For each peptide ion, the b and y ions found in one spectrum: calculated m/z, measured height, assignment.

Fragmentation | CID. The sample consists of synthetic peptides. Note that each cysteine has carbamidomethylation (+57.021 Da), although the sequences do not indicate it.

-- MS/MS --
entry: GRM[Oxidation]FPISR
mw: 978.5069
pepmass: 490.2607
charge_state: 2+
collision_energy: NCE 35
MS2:
175.119 ... 40.0 y1
214.130 ... 17.0 b2
236.648 ... 3.0 y4(2+)
254.620 ... 1.0 b4(2+)
262.151 ... 10.0 y2
303.147 ... 6.0 b5(2+)
359.689 ... 10.0 b6(2+)
361.165 ... 7.0 b3
375.235 ... 11.0 y3
383.699 ... 5.0 y6(2+)
403.205 ... 9.0 b7(2+)
461.750 ... 28.0 y7(2+)
472.288 ... 100.0 y4
508.234 ... 9.0 b4
605.286 ... 2.0 b5
619.356 ... 32.0 y5
718.370 ... 22.0 b6
766.392 ... 21.0 y6
805.403 ... 21.0 b7

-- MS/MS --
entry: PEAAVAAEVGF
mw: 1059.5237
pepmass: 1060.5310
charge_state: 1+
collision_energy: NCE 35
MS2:
369.177 ... 4.0 b4
468.245 ... 8.0 b5
539.282 ... 8.0 b6
593.293 ... 3.0 y6
610.320 ... 14.0 b7
692.361 ... 3.0 y7
739.362 ... 50.0 b8
838.430 ... 100.0 b9
895.452 ... 51.0 b10

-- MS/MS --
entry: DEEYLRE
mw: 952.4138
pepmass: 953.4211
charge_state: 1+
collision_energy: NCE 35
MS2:
374.119 ... 3.0 b3
417.246 ... 1.0 y3
537.183 ... 4.0 b4
580.309 ... 22.0 y4
650.267 ... 1.0 b5
709.352 ... 35.0 y5
806.368 ... 13.0 b6
838.394 ... 100.0 y6

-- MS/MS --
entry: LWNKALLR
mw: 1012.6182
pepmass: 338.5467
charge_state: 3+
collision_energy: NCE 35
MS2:
175.119 ... 14.0 y1
201.147 ... 3.0 y3(2+)
236.666 ... 5.0 y4(2+)
271.658 ... 3.0 b4(2+)
288.203 ... 19.0 y2
300.171 ... 21.0 b2
307.176 ... 12.0 b5(2+)
357.735 ... 54.0 y6(2+)
363.719 ... 5.0 b6(2+)
401.287 ... 24.0 y3
414.214 ... 2.0 b3
420.261 ... 1.0 b7(2+)
450.774 ... 100.0 y7(2+)
472.324 ... 7.0 y4
542.309 ... 3.0 b4
600.419 ... 1.0 y5
613.346 ... 2.0 b5

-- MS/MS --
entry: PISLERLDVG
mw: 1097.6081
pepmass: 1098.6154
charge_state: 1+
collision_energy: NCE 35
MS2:
540.303 ... 3.0 b5
559.320 ... 11.0 y5
688.362 ... 1.0 y6
696.404 ... 13.0 b6
801.446 ... 2.0 y7
809.488 ... 4.0 b7
888.479 ... 3.0 y8
924.515 ... 100.0 b8
1001.563 ... 1.0 y9
1023.583 ... 15.0 b9

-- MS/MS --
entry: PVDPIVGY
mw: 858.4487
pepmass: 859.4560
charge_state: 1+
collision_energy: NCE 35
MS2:
312.155 ... 23.0 b3
338.171 ... 5.0 y3
409.208 ... 5.0 b4
522.292 ... 30.0 b5
548.308 ... 58.0 y5
621.361 ... 100.0 b6
663.335 ... 14.0 y6
678.382 ... 37.0 b7

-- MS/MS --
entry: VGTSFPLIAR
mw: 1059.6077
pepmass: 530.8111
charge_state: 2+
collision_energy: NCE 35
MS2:
175.119 ... 5.0 y1
246.156 ... 9.0 y2
258.145 ... 6.0 b3
285.192 ... 3.0 y5(2+)
345.177 ... 4.0 b4
358.726 ... 4.0 y6(2+)
359.240 ... 6.0 y3
402.242 ... 3.0 y7(2+)
452.766 ... 19.0 y8(2+)
472.324 ... 15.0 y4
481.277 ... 4.0 y9(2+)
492.245 ... 27.0 b5
569.377 ... 100.0 y5
589.298 ... 4.0 b6
702.382 ... 4.0 b7
716.445 ... 32.0 y6
803.477 ... 16.0 y7
815.466 ... 5.0 b8
886.503 ... 2.0 b9
904.525 ... 5.0 y8
961.547 ... 5.0 y9

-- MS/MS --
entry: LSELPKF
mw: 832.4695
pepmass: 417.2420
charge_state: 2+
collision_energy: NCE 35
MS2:
166.086 ... 8.0 y1
201.123 ... 44.0 b2
294.181 ... 5.0 y2
317.184 ... 2.0 y5(2+)
330.166 ... 14.0 b3
334.703 ... 3.0 b6(2+)
360.700 ... 4.0 y6(2+)
391.234 ... 47.0 y3
443.250 ... 18.0 b4
504.318 ... 28.0 y4
540.303 ... 2.0 b5
633.361 ... 100.0 y5
668.398 ... 11.0 b6
720.393 ... 31.0 y6

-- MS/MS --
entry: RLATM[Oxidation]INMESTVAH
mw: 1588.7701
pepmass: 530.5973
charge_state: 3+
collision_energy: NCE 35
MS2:
156.077 ... 13.2 y1
227.114 ... 9.4 y2
257.635 ... 3.8 y5(2+)
270.192 ... 3.8 b2
295.160 ... 11.3 b5(2+)
322.156 ... 1.9 y6(2+)
326.182 ... 11.3 y3
341.230 ... 15.1 b3
351.702 ... 15.1 b6(2+)
387.676 ... 22.6 y7(2+)
408.723 ... 60.4 b7(2+)
427.230 ... 32.1 y4
442.277 ... 13.2 b4
444.698 ... 24.5 y8(2+)
474.244 ... 94.3 b8(2+)
501.240 ... 18.9 y9(2+)
514.262 ... 100.0 y5
538.765 ... 47.2 b9(2+)
574.757 ... 11.3 y10(2+)
582.281 ... 15.1 b10(2+)
589.313 ... 62.3 b5
625.281 ... 22.6 y11(2+)
632.805 ... 15.1 b11(2+)
643.305 ... 81.2 y6
660.800 ... 7.6 y12(2+)
682.339 ... 20.8 b12(2+)
702.397 ... 41.5 b6
717.858 ... 49.0 b13(2+)
774.345 ... 52.8 y7
816.440 ... 32.1 b7
888.388 ... 20.8 y8
947.480 ... 9.4 b8
1001.472 ... 3.8 y9

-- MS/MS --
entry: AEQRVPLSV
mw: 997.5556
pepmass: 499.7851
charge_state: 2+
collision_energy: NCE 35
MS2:
201.087 ... 6.0 b2
205.118 ... 21.0 y2
329.146 ... 6.0 b3
341.188 ... 3.0 b6(2+)
397.730 ... 12.0 b7(2+)
399.745 ... 25.0 y7(2+)
415.255 ... 68.0 y4
441.246 ... 100.0 b8(2+)
464.267 ... 3.0 y8(2+)
485.247 ... 6.0 b4
514.324 ... 4.0 y5
584.315 ... 72.0 b5
670.425 ... 6.0 y6
681.368 ... 3.0 b6
794.452 ... 43.0 b7
798.483 ... 16.0 y7
881.484 ... 11.0 b8

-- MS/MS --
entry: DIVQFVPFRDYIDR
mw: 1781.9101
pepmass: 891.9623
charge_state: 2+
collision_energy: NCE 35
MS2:
328.187 ... 2.0 b3
403.230 ... 2.0 y3
456.245 ... 2.0 b4
492.749 ... 1.0 y7(2+)
541.275 ... 4.0 y8(2+)
566.293 ... 48.0 y4
590.809 ... 3.0 y9(2+)
603.314 ... 6.0 b5
664.343 ... 2.0 y10(2+)
681.320 ... 5.0 y5
702.382 ... 2.0 b6
728.373 ... 5.0 y11(2+)
747.393 ... 1.0 b12(2+)
777.907 ... 9.0 y12(2+)
799.435 ... 8.0 b7
804.906 ... 1.0 b13(2+)
834.449 ... 100.0 y13(2+)
837.421 ... 2.0 y6
1081.542 ... 3.0 y8
1102.604 ... 9.0 b9
1217.631 ... 59.0 b10
1380.695 ... 2.0 b11
1493.779 ... 6.0 b12
1608.806 ... 41.0 b13